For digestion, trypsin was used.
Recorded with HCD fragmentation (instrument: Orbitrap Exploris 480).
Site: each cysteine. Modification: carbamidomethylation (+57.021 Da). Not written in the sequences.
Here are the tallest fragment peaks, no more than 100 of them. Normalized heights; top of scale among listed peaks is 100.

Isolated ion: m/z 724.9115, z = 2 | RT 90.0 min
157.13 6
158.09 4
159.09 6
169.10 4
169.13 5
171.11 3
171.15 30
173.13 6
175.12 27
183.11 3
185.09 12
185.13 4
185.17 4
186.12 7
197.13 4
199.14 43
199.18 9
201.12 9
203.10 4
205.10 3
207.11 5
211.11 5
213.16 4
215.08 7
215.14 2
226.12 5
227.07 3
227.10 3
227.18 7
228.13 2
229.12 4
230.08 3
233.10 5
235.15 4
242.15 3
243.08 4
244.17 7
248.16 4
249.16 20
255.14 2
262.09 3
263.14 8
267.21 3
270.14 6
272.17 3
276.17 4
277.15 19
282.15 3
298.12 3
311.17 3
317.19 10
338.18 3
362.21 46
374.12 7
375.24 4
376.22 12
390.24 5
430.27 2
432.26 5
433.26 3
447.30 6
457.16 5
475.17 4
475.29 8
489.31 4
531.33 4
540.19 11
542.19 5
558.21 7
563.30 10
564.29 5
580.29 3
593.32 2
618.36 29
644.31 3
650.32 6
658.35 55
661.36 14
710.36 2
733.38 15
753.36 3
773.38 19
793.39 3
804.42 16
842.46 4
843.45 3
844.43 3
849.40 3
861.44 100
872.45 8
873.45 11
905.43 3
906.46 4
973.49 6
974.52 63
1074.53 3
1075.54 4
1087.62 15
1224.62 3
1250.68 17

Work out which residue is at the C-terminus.
It is arginine (R).

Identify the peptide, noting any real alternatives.
VVYLLGADSGVVTR
Certainty: 99%
Runners-up: none

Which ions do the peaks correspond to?
y1-NH3: 158.09
internal-LG: 171.11
a2: 171.15
internal-VT-CO: 173.13
y1: 175.12
internal-VT-H2O: 183.11
b2: 199.14
internal-LL-CO: 199.18
internal-VT: 201.12
internal-LL: 227.18
internal-VY-CO: 235.15
internal-LGA: 242.15
internal-YL-CO: 249.16
internal-VY: 263.14
y2: 276.17
internal-YL: 277.15
b3: 362.21
y3: 375.24
internal-VYL: 376.22
internal-YLL: 390.24
b4: 475.29
internal-VYLL: 489.31
y5: 531.33
y6: 618.36
y7: 733.38
y8: 804.42
y9: 861.44
y10: 974.52
y11: 1087.62
y12: 1250.68

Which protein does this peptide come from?
NADH-ubiquinone oxidoreductase 75 kDa subunit, mitochondrial (A0A8R2AP21), residues 554 to 567.

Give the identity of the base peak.
The identity of the m/z 861.44 peak is y9: the last 9 residues (GADSGVVTR), charge 1+.

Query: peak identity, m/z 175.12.
m/z 175.12 = y1; the last residue (R), charge 1+.

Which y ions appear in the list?
y1, y2, y3, y5, y6, y7, y8, y9, y10, y11 and y12.